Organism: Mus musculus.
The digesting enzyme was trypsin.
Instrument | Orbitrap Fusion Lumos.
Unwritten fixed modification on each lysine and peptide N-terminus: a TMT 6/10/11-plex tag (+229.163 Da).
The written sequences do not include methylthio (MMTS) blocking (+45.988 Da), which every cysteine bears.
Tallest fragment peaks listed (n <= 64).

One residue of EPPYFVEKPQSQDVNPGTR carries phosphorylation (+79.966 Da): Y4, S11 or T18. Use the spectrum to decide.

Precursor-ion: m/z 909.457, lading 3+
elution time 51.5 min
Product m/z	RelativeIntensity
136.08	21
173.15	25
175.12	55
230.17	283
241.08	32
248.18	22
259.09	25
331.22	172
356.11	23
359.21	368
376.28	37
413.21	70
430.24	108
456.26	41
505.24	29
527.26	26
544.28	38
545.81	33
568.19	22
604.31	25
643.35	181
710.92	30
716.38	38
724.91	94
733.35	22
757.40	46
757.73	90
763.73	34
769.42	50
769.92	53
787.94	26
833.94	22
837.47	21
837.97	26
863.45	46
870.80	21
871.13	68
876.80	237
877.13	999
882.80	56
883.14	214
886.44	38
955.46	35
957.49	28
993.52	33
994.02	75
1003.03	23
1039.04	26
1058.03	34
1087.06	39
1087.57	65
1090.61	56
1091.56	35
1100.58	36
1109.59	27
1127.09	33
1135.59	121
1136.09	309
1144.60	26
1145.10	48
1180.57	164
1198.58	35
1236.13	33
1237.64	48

On the basis of b_4 at 716.38, b_8 2+ at 724.91 and b_5 at 863.45, the site that fits is S11, not Y4. When tested against y_4 at 430.24, y_5 at 544.28 and y_6 at 643.35, the placement at S11 holds and the placement at T18 does not. The peptide is EPPYFVEKPQS(+79.97)QDVNPGTR; the site is S11.

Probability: 99%
Peak assignments:
m/z 175.12: y_1
m/z 430.24: y_4
m/z 544.28: y_5
m/z 643.35: y_6
m/z 886.44: y_8
m/z 359.21: b_1
m/z 456.26: b_2
m/z 716.38: b_4
m/z 863.45: b_5
m/z 1091.56: b_7
m/z 724.91: b_8 2+
m/z 837.47: b_10 2+
m/z 413.21: y_4-NH3
m/z 527.26: y_5-NH3
m/z 955.46: y_9-H3PO4
m/z 1180.57: y_11-H3PO4
m/z 769.42: y_12-H3PO4 2+
m/z 833.94: y_13-H3PO4 2+
m/z 1087.06: y_17-H3PO4 2+
m/z 1135.59: y_18-H3PO4 2+
m/z 993.52: b_13-H3PO4 2+
m/z 331.22: a_1
m/z 876.80: p-H3PO4 3+
m/z 505.24: internal PPYF
m/z 604.31: internal PPYFV
m/z 733.35: internal PPYFVE
m/z 136.08: Imm-Y
m/z 230.17: whole tag
m/z 769.92: y_12-H3PO4 2+ M+1
m/z 837.97: b_10 2+ M+1
m/z 994.02: b_13-H3PO4 2+ M+1
m/z 1087.57: y_17-H3PO4 2+ M+1
m/z 1136.09: y_18-H3PO4 2+ M+1